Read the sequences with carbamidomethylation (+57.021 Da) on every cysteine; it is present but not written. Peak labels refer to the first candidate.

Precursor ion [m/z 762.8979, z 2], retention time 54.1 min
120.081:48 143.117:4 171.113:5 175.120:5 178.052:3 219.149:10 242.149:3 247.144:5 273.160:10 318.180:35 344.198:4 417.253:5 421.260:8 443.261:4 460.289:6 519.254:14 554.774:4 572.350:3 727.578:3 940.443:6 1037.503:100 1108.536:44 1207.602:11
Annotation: 175.120 = y1 +R, 421.260 = y3 +VF, 940.443 = y7, 1037.503 = y8 +P, 519.254 = y8^2+, 1108.536 = y9 +A, 554.774 = y9^2+, 1207.602 = y10 +V, 171.113 = b2 +GL, 318.180 = b3 +F, 417.253 = b4 +V, 143.117 = a2, 219.149 = FV-28 internal, 247.144 = FV internal, 120.081 = imm(F)
Candidate: GLFVAPFQEDVFR
Reliability: 99%
Other candidates: n/a
Intensity explained: 89%
Backbone bonds with an ion: 7 of 12
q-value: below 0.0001
Observed mass: 1523.781 Da
Order not shown by the fragments: G1-L2, F7-D10, V11-F12

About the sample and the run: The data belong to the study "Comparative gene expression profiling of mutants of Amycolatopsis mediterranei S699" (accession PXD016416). Source organism: Amycolatopsis mediterranei S699. The sample: material: cells. The enzyme used for digestion was trypsin. What were the spectra measured on? Q Exactive.